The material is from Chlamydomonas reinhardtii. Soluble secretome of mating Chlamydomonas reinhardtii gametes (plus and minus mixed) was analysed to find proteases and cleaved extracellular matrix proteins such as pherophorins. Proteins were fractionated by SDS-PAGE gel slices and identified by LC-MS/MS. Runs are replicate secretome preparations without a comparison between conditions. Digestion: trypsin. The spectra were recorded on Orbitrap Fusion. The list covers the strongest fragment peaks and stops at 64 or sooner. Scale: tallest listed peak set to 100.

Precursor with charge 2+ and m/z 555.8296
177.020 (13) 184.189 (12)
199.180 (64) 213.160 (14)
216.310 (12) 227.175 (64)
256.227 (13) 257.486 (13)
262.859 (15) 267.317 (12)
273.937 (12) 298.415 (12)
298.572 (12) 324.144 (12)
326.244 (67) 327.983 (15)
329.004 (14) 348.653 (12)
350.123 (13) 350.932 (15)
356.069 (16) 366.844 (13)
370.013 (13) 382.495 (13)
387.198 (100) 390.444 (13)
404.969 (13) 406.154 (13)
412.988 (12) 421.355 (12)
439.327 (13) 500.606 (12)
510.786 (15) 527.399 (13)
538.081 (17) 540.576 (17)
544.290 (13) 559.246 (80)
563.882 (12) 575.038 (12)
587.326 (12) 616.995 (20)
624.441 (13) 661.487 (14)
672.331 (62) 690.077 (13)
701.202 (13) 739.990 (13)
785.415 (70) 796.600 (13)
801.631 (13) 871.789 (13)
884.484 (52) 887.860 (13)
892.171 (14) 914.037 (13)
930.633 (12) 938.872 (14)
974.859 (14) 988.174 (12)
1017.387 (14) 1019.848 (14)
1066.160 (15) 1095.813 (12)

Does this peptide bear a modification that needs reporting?
No, none.

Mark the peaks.
y3	387.20
y5	559.25
y6	672.33
y7	785.42
y8	884.48
b2	227.18
b3	326.24
b4	439.33
a2	199.18
LV internal	213.16

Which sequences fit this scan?
LLVLLGDPDR
Confidence: 99%
Next best: nothing close

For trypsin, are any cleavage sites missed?
Missed sites: 0.

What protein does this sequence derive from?
Protein kinase domain-containing protein (CHLRE_14g630750v5, A0A2K3CYN4), residues 310 to 319.